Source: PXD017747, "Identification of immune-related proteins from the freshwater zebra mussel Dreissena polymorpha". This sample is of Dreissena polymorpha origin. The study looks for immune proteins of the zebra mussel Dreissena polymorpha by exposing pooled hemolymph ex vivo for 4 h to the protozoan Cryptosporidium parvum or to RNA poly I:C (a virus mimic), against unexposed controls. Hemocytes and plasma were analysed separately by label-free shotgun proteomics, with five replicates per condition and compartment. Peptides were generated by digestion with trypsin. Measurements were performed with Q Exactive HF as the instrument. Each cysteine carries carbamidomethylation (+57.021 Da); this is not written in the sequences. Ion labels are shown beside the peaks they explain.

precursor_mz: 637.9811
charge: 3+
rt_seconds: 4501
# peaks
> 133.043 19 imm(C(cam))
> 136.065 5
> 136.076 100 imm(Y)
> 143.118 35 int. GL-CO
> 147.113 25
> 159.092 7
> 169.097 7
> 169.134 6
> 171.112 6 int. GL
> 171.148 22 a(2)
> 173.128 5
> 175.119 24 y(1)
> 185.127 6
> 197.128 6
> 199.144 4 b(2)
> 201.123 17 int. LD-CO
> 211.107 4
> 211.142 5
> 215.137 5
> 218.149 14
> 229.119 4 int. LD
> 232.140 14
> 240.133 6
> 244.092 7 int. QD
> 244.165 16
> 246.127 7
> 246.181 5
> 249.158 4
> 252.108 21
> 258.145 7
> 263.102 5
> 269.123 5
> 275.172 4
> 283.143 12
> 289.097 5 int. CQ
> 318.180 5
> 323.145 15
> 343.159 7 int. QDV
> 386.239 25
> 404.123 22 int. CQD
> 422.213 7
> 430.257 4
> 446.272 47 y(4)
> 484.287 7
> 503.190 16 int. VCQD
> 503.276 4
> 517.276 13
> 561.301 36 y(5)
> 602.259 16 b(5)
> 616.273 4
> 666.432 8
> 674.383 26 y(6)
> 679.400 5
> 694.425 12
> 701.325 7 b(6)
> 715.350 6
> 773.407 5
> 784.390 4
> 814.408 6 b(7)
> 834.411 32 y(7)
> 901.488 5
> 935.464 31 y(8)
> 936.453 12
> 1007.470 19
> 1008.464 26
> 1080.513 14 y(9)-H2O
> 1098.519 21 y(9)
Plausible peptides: {"VVCQDVLYTCLDTGLR": 0.99}
Modified residues: only the fixed ones
Chemical formula: C81H134N22O27S2
Precursor error: -0.8 ppm
Share of listed intensity explained: 57%
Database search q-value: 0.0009
Protein match: Valine--tRNA ligase (DPMN_092184, A0A9D4R1F4)
Position in protein: 838-853
Measured neutral mass: 1910.921 Da
Order taken from the database: C3-D5, T13-L15